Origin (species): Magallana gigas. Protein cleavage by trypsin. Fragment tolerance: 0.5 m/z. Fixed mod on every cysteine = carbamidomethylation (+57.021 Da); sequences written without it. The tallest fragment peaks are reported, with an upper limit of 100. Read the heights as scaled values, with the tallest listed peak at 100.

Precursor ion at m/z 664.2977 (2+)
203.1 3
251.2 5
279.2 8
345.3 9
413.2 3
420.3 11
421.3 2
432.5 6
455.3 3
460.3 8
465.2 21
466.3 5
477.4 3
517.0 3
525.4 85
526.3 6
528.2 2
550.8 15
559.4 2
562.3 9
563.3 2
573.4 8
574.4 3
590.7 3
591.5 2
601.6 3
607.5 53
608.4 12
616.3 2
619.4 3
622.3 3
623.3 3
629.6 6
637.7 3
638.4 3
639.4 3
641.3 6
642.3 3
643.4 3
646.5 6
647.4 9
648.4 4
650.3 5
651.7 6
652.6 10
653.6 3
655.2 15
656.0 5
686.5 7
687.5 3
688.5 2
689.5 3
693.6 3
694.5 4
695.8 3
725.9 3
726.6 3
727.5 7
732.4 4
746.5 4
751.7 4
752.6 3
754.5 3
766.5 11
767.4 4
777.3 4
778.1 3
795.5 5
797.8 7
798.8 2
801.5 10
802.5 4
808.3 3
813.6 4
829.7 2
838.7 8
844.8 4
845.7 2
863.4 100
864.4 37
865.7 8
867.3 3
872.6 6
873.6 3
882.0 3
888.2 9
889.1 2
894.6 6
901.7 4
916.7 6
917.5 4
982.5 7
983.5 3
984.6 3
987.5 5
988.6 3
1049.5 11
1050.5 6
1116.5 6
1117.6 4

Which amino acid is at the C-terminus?
Arginine [R].

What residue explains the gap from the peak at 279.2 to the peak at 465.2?
The match is tryptophan (W): gap 186.0, residue mass 186.1.

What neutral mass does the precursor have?
A neutral mass of 1326.581 Da follows from (m/z − 1.00728) × 2.

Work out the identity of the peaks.
- y8, 863.4
- y9 +W, 1049.5
- y9^2, 525.4
- b2 +FM, 279.2
- b3 +W, 465.2
- a2, 251.2
- b4 or y5, 562.3
- y7 or b6, 766.5
- precursor-H2O^2, 655.2
- b3 iso1, 466.3
- y8 iso1, 864.4
- y9 iso1, 1050.5

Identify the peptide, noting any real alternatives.
FMWPGFGENSR - 0.99

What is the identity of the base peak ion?
What appears at m/z 863.4 is y8, namely the last 8 residues (PGFGENSR), charge 1+.

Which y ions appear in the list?
y8 and y9.